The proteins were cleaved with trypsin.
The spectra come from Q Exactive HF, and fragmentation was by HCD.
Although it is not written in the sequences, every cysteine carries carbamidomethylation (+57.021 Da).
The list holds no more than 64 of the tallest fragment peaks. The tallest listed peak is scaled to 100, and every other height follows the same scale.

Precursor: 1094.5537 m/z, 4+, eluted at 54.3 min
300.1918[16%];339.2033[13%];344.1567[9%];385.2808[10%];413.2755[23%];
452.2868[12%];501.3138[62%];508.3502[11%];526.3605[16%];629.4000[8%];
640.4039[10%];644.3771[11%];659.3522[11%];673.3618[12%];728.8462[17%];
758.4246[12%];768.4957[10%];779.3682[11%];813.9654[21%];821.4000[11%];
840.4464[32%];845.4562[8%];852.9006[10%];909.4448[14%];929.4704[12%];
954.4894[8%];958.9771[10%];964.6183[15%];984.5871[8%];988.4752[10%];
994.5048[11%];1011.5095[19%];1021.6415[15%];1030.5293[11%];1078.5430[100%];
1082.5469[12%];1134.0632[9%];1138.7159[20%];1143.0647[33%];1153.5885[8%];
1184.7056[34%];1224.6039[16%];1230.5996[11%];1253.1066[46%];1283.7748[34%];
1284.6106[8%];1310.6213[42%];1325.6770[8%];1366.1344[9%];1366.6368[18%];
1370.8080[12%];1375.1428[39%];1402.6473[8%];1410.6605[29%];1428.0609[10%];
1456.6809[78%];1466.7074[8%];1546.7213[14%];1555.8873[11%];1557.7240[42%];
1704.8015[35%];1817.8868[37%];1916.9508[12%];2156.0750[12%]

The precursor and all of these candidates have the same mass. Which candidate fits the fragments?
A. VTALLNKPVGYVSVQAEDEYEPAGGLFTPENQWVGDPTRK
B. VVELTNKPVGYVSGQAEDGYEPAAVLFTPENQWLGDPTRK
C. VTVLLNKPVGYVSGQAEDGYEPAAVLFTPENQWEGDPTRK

Pick C, VTVLLNKPVGYVSGQAEDGYEPAAVLFTPENQWEGDPTRK.

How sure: 0.99
Fragment matches: 300.1918 b3; 339.2033 internal PAAV; 344.1567 internal SGQA; 385.2808 a4; 413.2755 b4; 452.2868 internal PAAVL; 501.3138 y4; 508.3502 b5-H2O; 526.3605 b5; 640.4039 b6; 673.3618 y6; 728.8462 y12(2+); 768.4957 b7; 779.3682 y13(2+); 813.9654 b16(2+); 852.9006 y14(2+); 909.4448 y15(2+); 958.9771 y16(2+); 964.6183 b9; 994.5048 y17(2+); 1021.6415 b10; 1078.5430 y19(2+); 1134.0632 y20-H2O(2+); 1143.0647 y20(2+); 1184.7056 b11; 1224.6039 y21(2+); 1253.1066 y22(2+); 1283.7748 b12; 1310.6213 y23(2+); 1366.1344 y24-H2O(2+); 1366.6368 y24-NH3(2+); 1370.8080 b13; 1375.1428 y24(2+); 1410.6605 y25(2+); 1456.6809 y12; 1546.7213 y28(2+); 1555.8873 b15; 1557.7240 y13; 1704.8015 y14; 1817.8868 y15; 1916.9508 y16; 2156.0750 y19